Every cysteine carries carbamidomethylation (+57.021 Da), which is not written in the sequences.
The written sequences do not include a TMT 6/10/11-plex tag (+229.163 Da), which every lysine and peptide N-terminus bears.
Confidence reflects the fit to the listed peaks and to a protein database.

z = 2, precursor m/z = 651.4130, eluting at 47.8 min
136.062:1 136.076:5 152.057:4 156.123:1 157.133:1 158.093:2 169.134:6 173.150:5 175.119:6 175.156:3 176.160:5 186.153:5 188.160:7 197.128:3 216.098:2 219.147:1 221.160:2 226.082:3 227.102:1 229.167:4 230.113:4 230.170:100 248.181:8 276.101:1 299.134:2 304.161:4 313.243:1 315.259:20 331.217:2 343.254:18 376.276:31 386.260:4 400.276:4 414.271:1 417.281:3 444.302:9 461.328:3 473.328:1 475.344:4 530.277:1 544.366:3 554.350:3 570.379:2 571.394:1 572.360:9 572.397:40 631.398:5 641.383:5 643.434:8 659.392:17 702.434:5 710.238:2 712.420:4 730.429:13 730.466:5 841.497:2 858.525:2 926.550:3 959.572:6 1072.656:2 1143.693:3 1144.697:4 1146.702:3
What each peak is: [(376.276, "y1"), (475.344, "y2"), (572.397, "y3"), (643.434, "y4"), (730.466, "y5"), (858.525, "y6"), (959.572, "y7"), (343.254, "b1"), (444.302, "b2"), (572.360, "b3"), (659.392, "b4"), (730.429, "b5"), (926.550, "b7"), (841.497, "y6-17"), (554.350, "b3-18"), (641.383, "b4-18"), (712.420, "b5-18"), (315.259, "a1"), (544.366, "a3"), (631.398, "a4"), (702.434, "a5"), (169.134, "internal PV-28"), (197.128, "internal PV"), (216.098, "internal QS"), (230.113, "internal TQ"), (230.170, "cleaved tag")]
Peptide: ITQSAPVK - 99%
Calculated mass: 1300.8120 Da
Protein: Transcriptional coactivator YAP1 (Yap1, P46938)
Protein positions: 258-265
Precursor neutral mass: 1300.811 Da

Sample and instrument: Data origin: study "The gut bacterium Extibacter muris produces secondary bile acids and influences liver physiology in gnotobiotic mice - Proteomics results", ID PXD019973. Species: Mus musculus. Recorded for this sample: material: liver. Digestion: trypsin. The instrument was Q Exactive HF.